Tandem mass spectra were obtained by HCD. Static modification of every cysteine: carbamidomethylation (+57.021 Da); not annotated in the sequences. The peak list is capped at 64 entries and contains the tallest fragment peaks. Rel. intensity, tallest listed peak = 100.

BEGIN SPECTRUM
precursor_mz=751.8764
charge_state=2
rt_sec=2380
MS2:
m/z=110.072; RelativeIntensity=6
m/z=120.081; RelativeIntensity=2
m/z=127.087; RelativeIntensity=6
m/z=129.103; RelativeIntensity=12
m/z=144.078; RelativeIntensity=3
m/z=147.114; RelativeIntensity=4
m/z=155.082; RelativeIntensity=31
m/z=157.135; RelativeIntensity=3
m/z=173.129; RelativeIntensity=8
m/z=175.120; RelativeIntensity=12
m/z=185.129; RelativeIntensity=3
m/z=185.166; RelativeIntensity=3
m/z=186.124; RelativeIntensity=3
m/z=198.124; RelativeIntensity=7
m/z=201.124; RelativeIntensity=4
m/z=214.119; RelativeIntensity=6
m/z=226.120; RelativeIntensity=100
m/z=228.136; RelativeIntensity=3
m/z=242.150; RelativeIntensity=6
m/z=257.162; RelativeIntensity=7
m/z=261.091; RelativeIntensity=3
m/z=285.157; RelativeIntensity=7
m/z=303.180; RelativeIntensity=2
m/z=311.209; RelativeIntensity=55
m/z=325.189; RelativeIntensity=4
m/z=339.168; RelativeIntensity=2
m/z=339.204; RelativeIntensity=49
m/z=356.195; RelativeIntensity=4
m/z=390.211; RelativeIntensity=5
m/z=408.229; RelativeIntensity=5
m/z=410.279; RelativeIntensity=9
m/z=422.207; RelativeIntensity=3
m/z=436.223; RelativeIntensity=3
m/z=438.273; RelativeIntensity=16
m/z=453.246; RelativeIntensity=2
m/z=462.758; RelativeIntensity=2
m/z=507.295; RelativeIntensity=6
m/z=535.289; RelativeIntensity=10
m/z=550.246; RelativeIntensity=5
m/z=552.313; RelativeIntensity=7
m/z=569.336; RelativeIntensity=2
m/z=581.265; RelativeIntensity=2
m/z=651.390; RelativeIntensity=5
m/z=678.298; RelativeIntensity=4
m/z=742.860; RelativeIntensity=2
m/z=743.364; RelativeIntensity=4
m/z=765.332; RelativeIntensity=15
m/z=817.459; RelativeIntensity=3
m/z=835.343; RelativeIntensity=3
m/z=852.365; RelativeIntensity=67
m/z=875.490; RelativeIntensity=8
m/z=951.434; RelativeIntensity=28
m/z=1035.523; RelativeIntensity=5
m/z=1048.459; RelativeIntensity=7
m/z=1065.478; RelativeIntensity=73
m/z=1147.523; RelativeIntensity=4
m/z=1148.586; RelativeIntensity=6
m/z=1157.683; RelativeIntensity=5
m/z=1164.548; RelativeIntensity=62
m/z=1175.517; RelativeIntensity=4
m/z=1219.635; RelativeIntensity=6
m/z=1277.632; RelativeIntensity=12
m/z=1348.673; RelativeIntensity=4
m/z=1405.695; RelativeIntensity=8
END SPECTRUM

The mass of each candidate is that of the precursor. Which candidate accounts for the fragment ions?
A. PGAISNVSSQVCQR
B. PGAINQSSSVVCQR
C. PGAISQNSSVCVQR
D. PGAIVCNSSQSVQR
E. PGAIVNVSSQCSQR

Answer: E

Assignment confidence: confident, 99%
Labelled peaks: 127.087 a2; 155.082 b2; 157.135 internal AI-CO; 175.120 y1; 185.129 internal AI; 186.124 internal VN-CO; 198.124 a3; 214.119 internal VN; 226.120 b3; 242.150 internal GAI; 303.180 y2; 311.209 a4; 339.204 b4; 390.211 y3; 410.279 a5; 438.273 b5; 535.289 b6-NH3; 550.246 y4; 552.313 b6; 651.390 b7; 678.298 y5; 743.364 parent-NH3^2+; 765.332 y6; 835.343 y7-NH3; 852.365 y7; 951.434 y8; 1048.459 y9-NH3; 1065.478 y9; 1147.523 y10-NH3; 1164.548 y10; 1277.632 y11; 1348.673 y12; 1405.695 y13